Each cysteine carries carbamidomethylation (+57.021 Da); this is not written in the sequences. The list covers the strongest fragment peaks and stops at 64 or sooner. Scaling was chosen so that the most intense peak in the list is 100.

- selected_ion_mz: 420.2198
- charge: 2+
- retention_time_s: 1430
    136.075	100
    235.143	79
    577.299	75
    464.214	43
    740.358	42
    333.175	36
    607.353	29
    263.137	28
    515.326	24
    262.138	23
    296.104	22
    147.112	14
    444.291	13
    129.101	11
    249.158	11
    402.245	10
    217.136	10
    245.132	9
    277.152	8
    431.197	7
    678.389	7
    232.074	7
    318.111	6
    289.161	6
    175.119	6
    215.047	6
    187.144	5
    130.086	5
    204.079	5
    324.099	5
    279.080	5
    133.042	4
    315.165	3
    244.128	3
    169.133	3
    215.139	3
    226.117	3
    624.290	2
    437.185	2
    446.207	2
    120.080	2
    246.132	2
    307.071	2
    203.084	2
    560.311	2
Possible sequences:
#1 VYLMEGK | 98%
Modified residues: none | Molecular formula: C38H62N8O11S | Error: -1.0 ppm | Intensity explained: 71% | Bonds covered: 5 of 6 | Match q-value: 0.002 | Protein's organism: Caenorhabditis elegans | Precursor neutral mass: 838.425 Da
Assigned peaks: 147.112 (y1); 333.175 (y3); 464.214 (y4); 577.299 (y5); 740.358 (y6); 263.137 (b2); 129.101 (y1-H2O); 130.086 (y1-NH3); 315.165 (y3-H2O); 446.207 (y4-H2O); 235.143 (a2); 217.136 (int. LM-CO); 245.132 (int. LM); 249.158 (int. YL-CO); 277.152 (int. YL); 318.111 (int. MEG); 431.197 (int. LMEG); 136.075 (imm(Y))

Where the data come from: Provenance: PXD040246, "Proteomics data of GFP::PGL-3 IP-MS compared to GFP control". The sample was sourced from Caenorhabditis elegans. Conditions of this sample: material: embryos; treatment: heat stress (26 °C); extract: GFP-Trap immunoprecipitation. Protein cleavage by trypsin. Note that the data were acquired on Orbitrap Exploris 480 with HCD fragmentation.